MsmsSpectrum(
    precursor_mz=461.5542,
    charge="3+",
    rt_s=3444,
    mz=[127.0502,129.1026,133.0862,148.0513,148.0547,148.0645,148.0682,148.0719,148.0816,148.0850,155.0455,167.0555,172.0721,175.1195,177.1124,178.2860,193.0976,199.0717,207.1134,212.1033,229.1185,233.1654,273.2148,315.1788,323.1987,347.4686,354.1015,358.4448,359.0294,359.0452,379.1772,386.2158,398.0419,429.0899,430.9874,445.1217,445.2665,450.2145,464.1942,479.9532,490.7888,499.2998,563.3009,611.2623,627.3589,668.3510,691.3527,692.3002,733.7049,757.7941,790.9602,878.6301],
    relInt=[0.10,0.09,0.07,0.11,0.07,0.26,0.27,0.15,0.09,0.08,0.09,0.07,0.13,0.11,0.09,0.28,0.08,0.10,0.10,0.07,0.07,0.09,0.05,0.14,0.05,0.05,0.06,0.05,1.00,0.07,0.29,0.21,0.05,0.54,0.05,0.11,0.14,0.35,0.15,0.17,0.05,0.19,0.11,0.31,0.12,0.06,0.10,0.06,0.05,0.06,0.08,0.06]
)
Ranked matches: {"GNASNFTQLAGM(ox)R": "near certain"}
Mods: oxidation on M12 | Chemical formula: C56H91N19O20S | Calculated mass: 1381.6408 Da | Mass error: -0.1 ppm | Matched intensity: 26% | Backbone bonds with an ion: 6 of 12 | Precursor neutral mass: 1381.641 Da
Fragment annotation: 155.0455 b2-17, 172.0721 b2, 175.1195 y1, 315.1788 y3-64, 379.1772 y3, 386.2158 y4-64, 450.2145 y4, 499.2998 y5-64, 563.3009 y5, 627.3589 y6-64, 691.3527 y6, 692.3002 b7

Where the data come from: Sample details: organism: Bacillus subtilis; material: purified RNA polymerase complex; genotype: RNAP from helD and rpoE (delta) deletion strain; treatment: HelD added; extract: unfractionated digest (10%). Proteolysis: trypsin. Tandem mass spectra were obtained on Orbitrap Fusion Lumos.